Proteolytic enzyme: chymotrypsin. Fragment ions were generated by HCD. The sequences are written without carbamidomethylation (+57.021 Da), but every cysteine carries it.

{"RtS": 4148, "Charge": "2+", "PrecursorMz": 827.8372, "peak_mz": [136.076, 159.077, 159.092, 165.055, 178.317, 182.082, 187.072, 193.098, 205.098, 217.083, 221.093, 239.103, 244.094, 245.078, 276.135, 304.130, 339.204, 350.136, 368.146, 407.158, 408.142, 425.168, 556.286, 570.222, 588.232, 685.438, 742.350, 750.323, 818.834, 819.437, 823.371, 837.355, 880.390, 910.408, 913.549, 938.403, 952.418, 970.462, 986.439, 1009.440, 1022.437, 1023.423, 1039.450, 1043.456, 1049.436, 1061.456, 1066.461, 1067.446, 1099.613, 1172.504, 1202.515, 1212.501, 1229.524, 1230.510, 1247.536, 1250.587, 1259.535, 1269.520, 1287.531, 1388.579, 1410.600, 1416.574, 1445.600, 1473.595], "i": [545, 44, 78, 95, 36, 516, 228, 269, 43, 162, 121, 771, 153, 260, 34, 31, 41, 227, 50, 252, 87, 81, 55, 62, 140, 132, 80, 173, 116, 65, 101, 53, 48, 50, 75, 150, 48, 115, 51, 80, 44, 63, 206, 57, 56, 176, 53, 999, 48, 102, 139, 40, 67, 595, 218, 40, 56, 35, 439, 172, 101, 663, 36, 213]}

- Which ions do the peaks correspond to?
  {"y1 +Y": 182.082, "y2 +G": 239.103, "y3 +E": 368.146, "y4 +G": 425.168, "y5 +Y": 588.232, "y9": 1061.456, "y10 +W": 1247.536, "y11 +Y": 1410.600, "b2 +DE": 245.078, "b3 +Y": 408.142, "b5 +WR": 750.323, "b6 +S": 837.355, "b7 +T": 938.403, "b8 +E": 1067.446, "b9 +Y": 1230.510, "b10 +G": 1287.531, "b11 +E": 1416.574, "b12 +G": 1473.595, "y2-18": 221.093, "y3-18": 350.136, "y4-18": 407.158, "y5-18": 570.222, "y9-18": 1043.456, "y10-18": 1229.524, "b8-18": 1049.436, "b9-18": 1212.501, "b10-18": 1269.520, "a2": 217.083, "a7": 910.408, "a8": 1039.450, "a9": 1202.515, "a10": 1259.535, "a11": 1388.579, "a12": 1445.600, "p-18^2": 818.834, "int(GE-28)": 159.077, "int(GE)": 187.072, "int(GEG)": 244.094, "Imm-Y": 136.076, "Imm-W": 159.092}

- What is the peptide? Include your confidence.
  {"DEYWRSTEYGEGY": "99%"}

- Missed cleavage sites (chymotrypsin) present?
  Yes: after Y3, W4 and Y9 (3 in all).

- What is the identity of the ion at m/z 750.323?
  Ion: b5. m/z: 750.323. Corresponds to the first 5 residues (DEYWR), charge 1+.

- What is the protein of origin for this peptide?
  Uromodulin (UMOD, P07911), residues 181 to 193.

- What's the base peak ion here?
  Ion b8 is the peak at m/z 1067.446: the first 8 residues (DEYWRSTE), charge 1+.